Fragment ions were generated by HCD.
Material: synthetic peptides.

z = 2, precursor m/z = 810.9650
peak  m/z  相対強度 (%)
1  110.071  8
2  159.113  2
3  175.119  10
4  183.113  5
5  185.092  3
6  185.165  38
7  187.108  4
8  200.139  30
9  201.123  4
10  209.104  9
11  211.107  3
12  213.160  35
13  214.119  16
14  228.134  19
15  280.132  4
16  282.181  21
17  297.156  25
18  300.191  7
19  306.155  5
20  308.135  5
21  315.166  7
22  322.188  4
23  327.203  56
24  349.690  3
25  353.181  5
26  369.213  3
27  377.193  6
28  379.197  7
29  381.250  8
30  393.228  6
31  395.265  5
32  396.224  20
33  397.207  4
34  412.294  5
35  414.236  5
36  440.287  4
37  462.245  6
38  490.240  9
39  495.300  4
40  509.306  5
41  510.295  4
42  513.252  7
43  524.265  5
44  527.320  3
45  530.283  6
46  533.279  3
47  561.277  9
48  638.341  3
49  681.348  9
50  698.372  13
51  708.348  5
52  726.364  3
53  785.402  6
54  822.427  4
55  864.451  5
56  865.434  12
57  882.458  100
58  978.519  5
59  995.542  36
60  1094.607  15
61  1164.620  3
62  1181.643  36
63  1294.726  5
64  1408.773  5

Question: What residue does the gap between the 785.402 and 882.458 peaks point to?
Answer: The gap equals 97.056 and corresponds to proline (P), which has a residue mass of 97.053.

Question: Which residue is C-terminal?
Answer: Arginine, i.e. R.

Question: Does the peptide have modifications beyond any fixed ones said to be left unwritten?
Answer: None to report.

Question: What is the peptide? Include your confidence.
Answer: IVNISVLPSPAHAFR 0.99

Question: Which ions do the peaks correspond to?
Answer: y8+ at 882.458, b3+ at 327.203, a2+ at 185.165, y9+ at 995.542, y11+ at 1181.643, b2+ at 213.160, int. NI-CO at 200.139, int. NIS-H2O at 297.156, int. ISV-H2O at 282.181, int. NI at 228.134, int. VN at 214.119, y10+ at 1094.607, y6+ at 698.372, y8-NH3+ at 865.434, y1+ at 175.119, int. PSPAH at 490.240, y6-NH3+ at 681.348, int. PSPAHA at 561.277, int. AH at 209.104, imm. H at 110.071, y4-NH3+ at 513.252, int. NIS at 315.166, int. ISV at 300.191, int. PAHA at 377.193, y4+ at 530.283, y7+ at 785.402, y3+ at 393.228, int. PSPA at 353.181, b5-H2O+ at 509.306, a4+ at 412.294, int. IS-H2O at 183.113, y13+ at 1408.773, y12+ at 1294.726, y8-H2O+ at 864.451, int. PAH at 306.155, int. PAHAF at 524.265, y9-NH3+ at 978.519, int. VNIS at 414.236, y2+ at 322.188, int. SV at 187.108, b4+ at 440.287, b5-NH3+ at 510.295, int. IS at 201.123, b5+ at 527.320, y11-NH3+ at 1164.620, int. PS at 185.092, int. SV-CO at 159.113

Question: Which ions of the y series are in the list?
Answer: y1, y2, y3, y4, y6, y7, y8, y9, y10, y11, y12 and y13.

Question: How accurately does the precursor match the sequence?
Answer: Theory gives m/z 810.9647; the error is then +0.4 ppm.

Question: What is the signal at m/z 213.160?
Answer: At m/z 213.160: b2+, corresponding to the first 2 residues (IV), charge 1+.